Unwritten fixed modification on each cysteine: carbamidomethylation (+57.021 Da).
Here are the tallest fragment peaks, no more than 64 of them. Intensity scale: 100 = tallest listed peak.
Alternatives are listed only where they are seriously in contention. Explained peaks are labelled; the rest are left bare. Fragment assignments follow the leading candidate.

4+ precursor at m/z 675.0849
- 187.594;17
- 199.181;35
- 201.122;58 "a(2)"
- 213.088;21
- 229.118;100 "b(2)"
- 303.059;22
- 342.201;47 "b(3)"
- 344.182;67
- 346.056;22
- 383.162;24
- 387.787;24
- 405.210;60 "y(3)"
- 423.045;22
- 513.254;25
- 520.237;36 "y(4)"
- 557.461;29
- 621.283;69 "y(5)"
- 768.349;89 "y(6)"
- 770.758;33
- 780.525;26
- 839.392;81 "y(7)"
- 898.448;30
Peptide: VEIIANDQGNRTTPSYVAFTDTER (prob. 0.90)
PTMs: none | Chemical formula: C115H181N33O42 | Calculated mass: 2696.3042 Da | Mass error: +2.3 ppm | Matched intensity: 58% | Stretches of unproven order: V1-E2, I4-V17, T22-R24

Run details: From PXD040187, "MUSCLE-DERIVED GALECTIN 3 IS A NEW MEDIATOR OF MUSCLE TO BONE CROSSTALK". Sample from Mus musculus. Protease for the digest: trypsin. Instrument of acquisition: Q Exactive.